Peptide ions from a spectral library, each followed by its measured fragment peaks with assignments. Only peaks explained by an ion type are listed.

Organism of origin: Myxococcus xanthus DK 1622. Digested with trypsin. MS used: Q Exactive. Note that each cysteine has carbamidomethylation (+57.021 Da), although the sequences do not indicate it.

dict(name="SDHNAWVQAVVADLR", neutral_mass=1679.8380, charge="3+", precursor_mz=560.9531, peaks=[
    (143.118,6,"AV-CO internal"),
    (159.092,27,"imm(W)"),
    (171.113,11,"AV internal"),
    (175.119,47,"y1"),
    (228.133,9,"VQ internal"),
    (271.177,10,"y2-NH3"),
    (288.203,100,"y2"),
    (356.143,9,"b6²⁺"),
    (403.229,6,"y3"),
    (454.172,5,"b4"),
    (474.266,25,"y4"),
    (525.206,28,"b5"),
    (573.336,54,"y5"),
    (662.360,25,"y12-H2O²⁺"),
    (672.406,30,"y6"),
    (683.291,11,"a6"),
    (711.285,35,"b6"),
    (743.439,39,"y7"),
    (810.352,18,"b7"),
    (854.477,11,"y8-NH3"),
    (871.496,15,"y8"),
    (938.420,6,"b8"),
    (1009.458,10,"b9")
])
Certainty: secure, 99%

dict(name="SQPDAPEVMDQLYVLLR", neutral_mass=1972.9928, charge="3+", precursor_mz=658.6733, peaks=[
    (136.076,37,"imm(Y)"),
    (175.119,49,"y1"),
    (199.071,15,"b2-NH3"),
    (213.087,35,"PD internal"),
    (216.098,63,"b2"),
    (227.103,32,"PE internal"),
    (244.093,9,"DQ internal"),
    (284.124,36,"PDA internal"),
    (288.205,15,"y2"),
    (326.173,24,"PEV internal"),
    (375.131,9,"MDQ internal"),
    (384.261,8,"y3-NH3"),
    (401.289,28,"y3"),
    (499.215,9,"b5"),
    (500.354,43,"y4"),
    (510.221,26,"PDAPE internal"),
    (609.288,14,"PDAPEV internal"),
    (663.421,100,"y5"),
    (776.503,39,"y6"),
    (904.560,15,"y7"),
    (1019.588,36,"y8"),
    (1150.632,29,"y9")
])
Certainty: secure, 99%